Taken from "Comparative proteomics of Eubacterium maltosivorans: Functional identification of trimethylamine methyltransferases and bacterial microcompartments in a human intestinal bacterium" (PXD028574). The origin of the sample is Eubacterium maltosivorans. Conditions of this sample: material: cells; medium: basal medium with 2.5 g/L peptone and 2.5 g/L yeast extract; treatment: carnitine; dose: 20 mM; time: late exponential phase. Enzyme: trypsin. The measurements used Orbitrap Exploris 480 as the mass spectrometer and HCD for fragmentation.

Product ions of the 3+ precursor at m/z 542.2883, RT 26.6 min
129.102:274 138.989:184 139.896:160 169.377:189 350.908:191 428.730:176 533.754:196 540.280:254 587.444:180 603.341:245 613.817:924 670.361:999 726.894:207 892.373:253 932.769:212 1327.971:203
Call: GDILFINDRDKYR
How sure: very likely, 90%
Other candidates: none
Mods: none
Molecular formula: C72H113N21O22
Matched intensity: 49%
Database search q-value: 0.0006
From protein: Thymidine kinase (CPZ25_018235, A0A4P9CBW5)
Protein positions: 30-42
Taxon: Eubacterium maltosivorans
Neutral mass: 1623.843 Da
Order not fixed by the main ion series: G1-D2, I6-R13
Matched peaks: 540.280 (y8^2), 613.817 (y9^2), 670.361 (y10^2), 726.894 (y11^2)